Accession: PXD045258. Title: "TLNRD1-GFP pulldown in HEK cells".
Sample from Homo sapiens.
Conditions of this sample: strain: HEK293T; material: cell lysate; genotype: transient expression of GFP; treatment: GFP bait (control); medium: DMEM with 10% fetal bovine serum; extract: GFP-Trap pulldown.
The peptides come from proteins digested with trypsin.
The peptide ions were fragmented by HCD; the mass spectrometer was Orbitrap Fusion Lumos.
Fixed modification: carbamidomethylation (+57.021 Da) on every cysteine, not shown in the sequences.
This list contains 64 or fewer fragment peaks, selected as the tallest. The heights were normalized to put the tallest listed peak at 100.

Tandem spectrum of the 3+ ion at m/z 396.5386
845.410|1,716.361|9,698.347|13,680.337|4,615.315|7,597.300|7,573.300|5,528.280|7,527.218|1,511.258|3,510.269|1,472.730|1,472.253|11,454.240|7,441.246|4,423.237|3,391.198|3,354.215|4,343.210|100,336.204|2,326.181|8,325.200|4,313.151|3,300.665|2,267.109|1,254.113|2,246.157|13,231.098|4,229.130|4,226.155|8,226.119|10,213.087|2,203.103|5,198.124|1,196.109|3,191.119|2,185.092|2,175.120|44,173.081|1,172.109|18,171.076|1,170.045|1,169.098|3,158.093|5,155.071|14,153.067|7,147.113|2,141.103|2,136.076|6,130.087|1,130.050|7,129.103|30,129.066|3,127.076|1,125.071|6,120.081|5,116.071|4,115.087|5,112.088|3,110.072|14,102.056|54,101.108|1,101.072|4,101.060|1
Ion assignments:
m/z 175.120: y1+
m/z 246.157: y2+
m/z 343.210: y3+
m/z 172.109: y3++
m/z 472.253: y4+
m/z 573.300: y5+
m/z 226.155: b2+
m/z 354.215: b3+
m/z 441.246: b4+
m/z 528.280: b5+
m/z 615.315: b6+
m/z 716.361: b7+
m/z 845.410: b8+
m/z 158.093: y1-NH3+
m/z 229.130: y2-NH3+
m/z 325.200: y3-H2O+
m/z 326.181: y3-NH3+
m/z 454.240: y4-H2O+
m/z 472.730: y9-H2O++
m/z 336.204: b3-H2O+
m/z 169.098: b3-NH3++
m/z 423.237: b4-H2O+
m/z 510.269: b5-H2O+
m/z 511.258: b5-NH3+
m/z 597.300: b6-H2O+
m/z 698.347: b7-H2O+
m/z 101.108: a1+
m/z 198.124: internal PQ-CO
m/z 203.103: internal TE-CO
m/z 213.087: internal TE-H2O
m/z 226.119: internal PQ
m/z 231.098: internal TE
m/z 313.151: internal PQS
m/z 101.072: immonium Q
m/z 102.056: immonium E
m/z 112.088: immonium R-NH3
Possible sequences:
  KPQSSSTEPAR, confident
PTMs: none | Theoretical neutral mass: 1186.5942 Da | Error: -0.2 ppm | Intensity explained: 74% | Backbone bonds with an ion: 9 of 10 | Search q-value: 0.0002 | Protein: Hepatoma-derived growth factor-related protein 2 (HDGFL2, Q7Z4V5) | Taxon: Homo sapiens | Order not fixed by the main ion series: K1-P2